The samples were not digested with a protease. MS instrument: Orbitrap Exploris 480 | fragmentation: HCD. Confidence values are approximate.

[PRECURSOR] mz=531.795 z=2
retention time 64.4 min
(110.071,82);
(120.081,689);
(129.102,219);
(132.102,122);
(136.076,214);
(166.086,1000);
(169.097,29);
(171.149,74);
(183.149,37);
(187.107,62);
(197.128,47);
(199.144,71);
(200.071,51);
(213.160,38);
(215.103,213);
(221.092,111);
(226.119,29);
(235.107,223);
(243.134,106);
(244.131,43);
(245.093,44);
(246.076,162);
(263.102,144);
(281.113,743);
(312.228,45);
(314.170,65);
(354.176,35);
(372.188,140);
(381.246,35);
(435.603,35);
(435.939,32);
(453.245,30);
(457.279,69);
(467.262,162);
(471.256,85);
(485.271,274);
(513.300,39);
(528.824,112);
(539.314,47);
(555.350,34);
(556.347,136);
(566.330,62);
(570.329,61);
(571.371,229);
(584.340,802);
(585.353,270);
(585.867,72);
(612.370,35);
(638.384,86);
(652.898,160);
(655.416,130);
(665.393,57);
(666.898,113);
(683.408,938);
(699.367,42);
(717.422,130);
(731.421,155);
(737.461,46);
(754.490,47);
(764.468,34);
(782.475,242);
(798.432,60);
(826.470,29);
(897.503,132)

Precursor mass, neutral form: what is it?
Take the m/z, subtract 1.00728, multiply what remains by 2, and you get 1061.575 Da.

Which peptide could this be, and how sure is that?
{"AGDKLVVVDF": "99%"}

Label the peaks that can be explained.
166.09 (y1); 281.11 (y2); 372.19 (b4); 485.27 (b5); 584.34 (b6); 683.41 (b7); 782.48 (b8); 897.50 (b9); 263.10 (y2-H2O); 354.18 (b4-H2O); 467.26 (b5-H2O); 566.33 (b6-H2O); 665.39 (b7-H2O); 764.47 (b8-H2O); 457.28 (a5); 556.35 (a6); 655.42 (a7); 171.15 (internal-VV-CO); 187.11 (internal-VD-CO); 199.14 (internal-VV); 213.16 (internal-LV); 215.10 (internal-VD); 244.13 (internal-DK); 312.23 (internal-LVV); 314.17 (internal-VVD); 120.08 (F immonium)

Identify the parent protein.
Thioredoxin (TXN, P10599, Homo sapiens), residues 18 to 27.

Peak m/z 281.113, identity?
The peak at m/z 281.113 is assigned to y2, which represents the last 2 residues (DF), charge 1+.